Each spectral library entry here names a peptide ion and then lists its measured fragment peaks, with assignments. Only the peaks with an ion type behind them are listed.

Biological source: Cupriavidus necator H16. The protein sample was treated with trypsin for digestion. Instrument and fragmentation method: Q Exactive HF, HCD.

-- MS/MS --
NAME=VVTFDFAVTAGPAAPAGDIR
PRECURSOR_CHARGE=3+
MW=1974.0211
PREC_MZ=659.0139
peak_mz & int % & ion \\
171.149 & 37.4 & a2 \\
175.119 & 38.2 & y1 \\
199.144 & 22.4 & b2 \\
212.103 & 20.9 & int(TAG-H2O) \\
226.118 & 11.8 & int(AGP) \\
230.114 & 30.4 & int(TAG) \\
240.134 & 16.9 & int(PAA) \\
282.181 & 15.3 & b3-H2O \\
288.203 & 51.6 & y2 \\
297.156 & 9.0 & int(AGPA) \\
314.674 & 14.7 & y6(2+) \\
434.238 & 9.9 & y9(2+) \\
628.342 & 100.0 & y6 \\
699.380 & 22.0 & y7 \\
770.417 & 12.7 & y8 \\
780.395 & 9.2 & b7 \\
829.912 & 9.5 & y17-NH3(2+) \\
830.412 & 13.2 & y17-NH3(2+) 13C \\
867.469 & 42.8 & y9 \\
924.491 & 32.1 & y10 \\
995.526 & 13.5 & y11 \\
1096.576 & 12.6 & y12 \\
Conf.: 0.99

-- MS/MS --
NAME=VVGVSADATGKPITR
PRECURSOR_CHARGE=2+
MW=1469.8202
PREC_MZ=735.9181
peak_mz & int % & ion \\
129.102 & 22.6 & int(VG-CO) \\
157.098 & 5.0 & int(VG) \\
171.149 & 48.1 & a2 \\
175.119 & 9.0 & y1 \\
199.144 & 36.9 & b2 \\
256.166 & 70.5 & b3 \\
327.240 & 34.3 & a4 \\
355.233 & 7.0 & b4 \\
486.304 & 39.7 & y4 \\
515.286 & 5.1 & y10(2+) \\
558.804 & 19.7 & y11(2+) \\
608.340 & 5.3 & y12(2+) \\
628.329 & 7.7 & b7 \\
636.849 & 34.6 & y13(2+) \\
637.350 & 36.9 & y13(2+) 13C \\
671.421 & 22.9 & y6 \\
686.381 & 8.3 & y14(2+) \\
772.470 & 20.3 & y7 \\
843.507 & 27.5 & y8 \\
958.531 & 32.3 & y9 \\
1029.567 & 30.0 & y10 \\
1116.600 & 100.0 & y11 \\
1272.702 & 32.3 & y13 \\
Conf.: 0.99

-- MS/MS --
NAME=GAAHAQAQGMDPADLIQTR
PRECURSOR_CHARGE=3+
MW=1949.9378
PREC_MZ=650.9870
peak_mz & int % & ion \\
175.119 & 13.1 & y1 \\
200.104 & 5.4 & b3 \\
276.167 & 10.9 & y2 \\
284.124 & 28.4 & int(DPA) \\
304.096 & 9.5 & int(GMD) \\
337.161 & 9.2 & b4 \\
380.204 & 4.6 & a5 \\
387.687 & 4.7 & b9-H2O(2+) \\
396.693 & 5.1 & b9(2+) \\
397.211 & 5.5 & int(PADL) \\
399.150 & 6.3 & int(DPAD) \\
404.225 & 23.0 & y3 \\
408.199 & 16.0 & b5 \\
457.259 & 52.1 & y8(2+) \\
508.261 & 5.4 & a6 \\
517.310 & 31.5 & y4 \\
536.258 & 19.0 & b6 \\
607.295 & 23.3 & b7 \\
630.394 & 34.7 & y5 \\
735.354 & 24.0 & b8 \\
745.421 & 61.2 & y6 \\
775.349 & 7.2 & b9-NH3 \\
792.376 & 31.5 & b9 \\
816.457 & 35.5 & y7 \\
913.510 & 100.0 & y8 \\
923.414 & 12.7 & b10 \\
1021.417 & 5.0 & b11-NH3 \\
1028.538 & 23.2 & y9 \\
1038.440 & 33.9 & b11 \\
1216.599 & 5.3 & y11 \\
Conf.: 0.99

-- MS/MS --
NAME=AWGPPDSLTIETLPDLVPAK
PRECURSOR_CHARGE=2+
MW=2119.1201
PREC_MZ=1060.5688
peak_mz & int % & ion \\
147.113 & 10.1 & y1 \\
155.081 & 6.9 & int(GP) \\
159.092 & 3.1 & W immonium \\
169.097 & 5.1 & int(PA) \\
200.139 & 7.5 & y2-H2O \\
201.124 & 3.4 & y2-NH3 \\
213.087 & 4.5 & int(PD) \\
218.150 & 5.6 & y2 \\
230.129 & 3.4 & a2 \\
258.124 & 4.3 & b2 \\
297.192 & 3.4 & y3-H2O \\
310.139 & 9.1 & int(PPD) \\
315.146 & 6.3 & b3 \\
315.203 & 100.0 & y3 \\
326.171 & 6.6 & int(LPD) \\
367.161 & 7.5 & int(GPPD) \\
397.172 & 3.5 & int(PPDS) \\
397.245 & 2.8 & y4-NH3 \\
412.197 & 5.8 & b4 \\
414.271 & 8.0 & y4 \\
425.240 & 4.8 & int(PDLV) \\
510.256 & 3.7 & int(PPDSL) \\
527.355 & 7.4 & y5 \\
611.305 & 2.8 & int(PPDSLT) \\
711.311 & 3.3 & b7 \\
739.434 & 30.4 & y7 \\
806.380 & 2.6 & b8-H2O \\
824.392 & 6.4 & b8 \\
852.521 & 5.4 & y8 \\
894.494 & 4.2 & y17-H2O(2+) \\
903.498 & 41.9 & y17(2+) \\
907.429 & 3.4 & b9-H2O \\
923.500 & 4.4 & y18-NH3(2+) \\
925.436 & 2.9 & b9 \\
932.009 & 7.0 & y18(2+) \\
953.570 & 9.3 & y9 \\
1082.610 & 19.2 & y10 \\
1195.697 & 13.5 & y11 \\
1268.625 & 3.2 & b12 \\
1296.743 & 22.4 & y12 \\
1363.682 & 4.1 & b13-H2O \\
1409.824 & 7.1 & y13 \\
1496.858 & 5.2 & y14 \\
1497.862 & 5.3 & y14 13C \\
1611.878 & 3.4 & y15 \\
1708.940 & 15.1 & y16 \\
1805.982 & 2.6 & y17 \\
1863.019 & 3.0 & y18 \\
Conf.: 0.99